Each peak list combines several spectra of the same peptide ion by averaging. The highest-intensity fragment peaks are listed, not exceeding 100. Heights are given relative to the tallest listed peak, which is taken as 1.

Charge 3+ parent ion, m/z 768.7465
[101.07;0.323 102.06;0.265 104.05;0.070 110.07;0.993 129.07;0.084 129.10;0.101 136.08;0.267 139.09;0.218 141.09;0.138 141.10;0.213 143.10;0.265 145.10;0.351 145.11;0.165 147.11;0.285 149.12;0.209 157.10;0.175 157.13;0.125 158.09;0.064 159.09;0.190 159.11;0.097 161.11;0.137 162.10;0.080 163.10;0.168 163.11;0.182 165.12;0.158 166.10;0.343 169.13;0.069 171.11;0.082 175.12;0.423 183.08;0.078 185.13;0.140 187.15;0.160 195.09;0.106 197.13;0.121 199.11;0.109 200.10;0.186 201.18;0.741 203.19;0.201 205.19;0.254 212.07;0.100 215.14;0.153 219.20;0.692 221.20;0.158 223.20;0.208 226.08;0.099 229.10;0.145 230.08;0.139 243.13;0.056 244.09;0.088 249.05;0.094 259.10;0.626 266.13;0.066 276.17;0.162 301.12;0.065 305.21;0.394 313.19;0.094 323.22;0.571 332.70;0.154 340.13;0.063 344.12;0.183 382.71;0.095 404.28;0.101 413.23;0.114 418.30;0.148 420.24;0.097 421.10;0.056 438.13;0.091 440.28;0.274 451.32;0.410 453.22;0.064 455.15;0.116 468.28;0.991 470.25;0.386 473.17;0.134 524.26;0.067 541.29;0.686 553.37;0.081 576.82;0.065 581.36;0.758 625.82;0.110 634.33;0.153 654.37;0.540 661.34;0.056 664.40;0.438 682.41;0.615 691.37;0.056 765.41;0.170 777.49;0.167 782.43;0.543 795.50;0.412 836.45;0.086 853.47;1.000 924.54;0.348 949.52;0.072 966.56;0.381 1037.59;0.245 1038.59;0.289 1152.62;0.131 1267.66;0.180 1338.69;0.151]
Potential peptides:
- [iTRAQ8plex]-YITIENNDALAQLAGHTR | 0.99
Modifications: an iTRAQ 8-plex tag on the N-terminus
Elemental formula: C93[13C]7H162N29[15N]O32
Calculated monoisotopic mass: 2303.2177 Da
Share of listed intensity explained: 61%
Bonds covered: 17 of 17
From protein: Fumarate and nitrate reduction regulatory protein (fnr, P0A9E5)
Location: 230-247
Marked peaks: y1 = 175.12; y2 = 276.17; y3 = 413.23; y4 = 470.25; y5 = 541.29; y6 = 654.37; y7 = 782.43; y8 = 853.47; y9 = 966.56; y10 = 1037.59; y11++ = 576.82; b1 = 468.28; b2 = 581.36; b3 = 682.41; b4 = 795.50; b5 = 924.54; b6 = 1038.59; b7 = 1152.62; b8 = 1267.66; b9 = 1338.69; y1-NH3 = 158.09; y4-NH3 = 453.22; y5-NH3 = 524.26; y7-NH3 = 765.41; y7-H2O++ = 382.71; y8-NH3 = 836.45; y9-NH3 = 949.52; b3-H2O = 664.40; b4-H2O = 777.49; a1 = 440.28; a2 = 553.37; int AG = 129.07; int AL-CO = 157.13; int AL = 185.13; int IT-CO = 187.15; int GH = 195.09; int IT-H2O = 197.13; int AQ = 200.10; int IT = 215.14; int EN-H2O = 226.08; int NN = 229.10; int ND = 230.08; int IE = 243.13; int EN = 244.09; int AGH = 266.13; int NDA = 301.12; int LAQ = 313.19; int NND = 344.12; int ENND = 473.17; imm. Q = 101.07; imm. E = 102.06; imm. H = 110.07; imm. Y = 136.08; intact tag = 305.21

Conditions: The sample was sourced from Escherichia coli. Frag. method: HCD.